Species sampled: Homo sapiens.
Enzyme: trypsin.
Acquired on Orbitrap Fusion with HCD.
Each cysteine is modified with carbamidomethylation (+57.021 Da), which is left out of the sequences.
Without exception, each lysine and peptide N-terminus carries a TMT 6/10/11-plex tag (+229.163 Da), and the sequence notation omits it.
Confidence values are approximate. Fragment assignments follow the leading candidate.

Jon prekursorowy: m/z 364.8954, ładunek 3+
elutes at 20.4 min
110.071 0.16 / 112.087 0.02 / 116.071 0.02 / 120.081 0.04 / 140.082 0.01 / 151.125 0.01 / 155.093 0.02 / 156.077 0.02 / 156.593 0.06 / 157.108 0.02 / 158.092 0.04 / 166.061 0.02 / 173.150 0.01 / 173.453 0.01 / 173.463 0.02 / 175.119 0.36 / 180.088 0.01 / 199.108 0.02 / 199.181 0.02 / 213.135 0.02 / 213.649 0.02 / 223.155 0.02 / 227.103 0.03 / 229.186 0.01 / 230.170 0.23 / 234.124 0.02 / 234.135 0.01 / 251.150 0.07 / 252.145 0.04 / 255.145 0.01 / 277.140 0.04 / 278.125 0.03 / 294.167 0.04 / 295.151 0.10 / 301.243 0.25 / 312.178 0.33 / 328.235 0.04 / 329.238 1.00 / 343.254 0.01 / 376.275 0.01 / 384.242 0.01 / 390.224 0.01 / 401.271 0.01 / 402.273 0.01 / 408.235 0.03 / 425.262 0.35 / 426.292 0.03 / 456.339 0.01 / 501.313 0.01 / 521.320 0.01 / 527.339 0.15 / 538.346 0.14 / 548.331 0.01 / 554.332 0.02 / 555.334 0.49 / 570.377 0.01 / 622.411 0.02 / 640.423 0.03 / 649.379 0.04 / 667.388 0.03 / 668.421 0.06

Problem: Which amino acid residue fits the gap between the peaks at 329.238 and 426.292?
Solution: Observed difference: 97.054. Matching residue: proline (P). Residue mass: 97.053.

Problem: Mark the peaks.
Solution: 175.119 -> y1 | 312.178 -> y2 | 156.593 -> y2++ | 425.262 -> y3 | 213.135 -> y3++ | 538.346 -> y4 | 667.388 -> y5 | 329.238 -> b1 | 426.292 -> b2 | 555.334 -> b3 | 668.421 -> b4 | 157.108 -> y1-H2O | 158.092 -> y1-NH3 | 294.167 -> y2-H2O | 295.151 -> y2-NH3 | 408.235 -> y3-NH3 | 521.320 -> y4-NH3 | 649.379 -> y5-H2O | 301.243 -> a1 | 527.339 -> a3 | 640.423 -> a4 | 199.108 -> int PE-CO | 223.155 -> int LH-CO | 227.103 -> int PE | 251.150 -> int LH | 110.071 -> imm(H) | 112.087 -> imm(R-NH3) | 230.170 -> intact tag

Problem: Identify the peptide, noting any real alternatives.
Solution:
- VPELLHR | confident